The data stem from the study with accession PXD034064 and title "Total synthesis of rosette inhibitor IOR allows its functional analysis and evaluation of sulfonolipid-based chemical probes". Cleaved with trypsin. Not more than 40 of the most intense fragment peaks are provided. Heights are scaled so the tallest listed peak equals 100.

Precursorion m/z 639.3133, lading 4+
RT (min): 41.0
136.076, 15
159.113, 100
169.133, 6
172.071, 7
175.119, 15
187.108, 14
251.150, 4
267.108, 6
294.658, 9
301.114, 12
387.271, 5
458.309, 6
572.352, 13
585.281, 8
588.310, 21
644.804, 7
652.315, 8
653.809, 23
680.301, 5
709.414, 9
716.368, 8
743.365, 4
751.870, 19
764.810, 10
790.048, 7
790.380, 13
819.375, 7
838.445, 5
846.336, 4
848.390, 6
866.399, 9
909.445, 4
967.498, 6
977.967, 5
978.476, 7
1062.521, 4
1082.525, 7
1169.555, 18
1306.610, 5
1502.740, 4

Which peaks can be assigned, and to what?
175.12 [y1]; 387.27 [y3]; 458.31 [y4]; 572.35 [y5]; 709.41 [y6]; 838.45 [y7]; 967.50 [y8]; 1082.53 [y9]; 1169.56 [y10]; 585.28 [y10(2+)]; 1306.61 [y11]; 653.81 [y11(2+)]; 1502.74 [y13]; 751.87 [y13(2+)]; 909.45 [y16(2+)]; 977.97 [y17(2+)]; 652.32 [y17(3+)]; 790.05 [y21(3+)]; 187.11 [b2]; 866.40 [b8]; 644.80 [y11-18(2+)]; 848.39 [b8-18]; 159.11 [a2]; 172.07 [GN internal]; 251.15 [LH internal]; 267.11 [HE internal]; 301.11 [GNE internal]; 790.38 [y21(3+) 13C]; 978.48 [y17(2+) 13C]

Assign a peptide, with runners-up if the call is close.
SVGNELHESVPVHSDEEHNAIVR
Certainty: 99%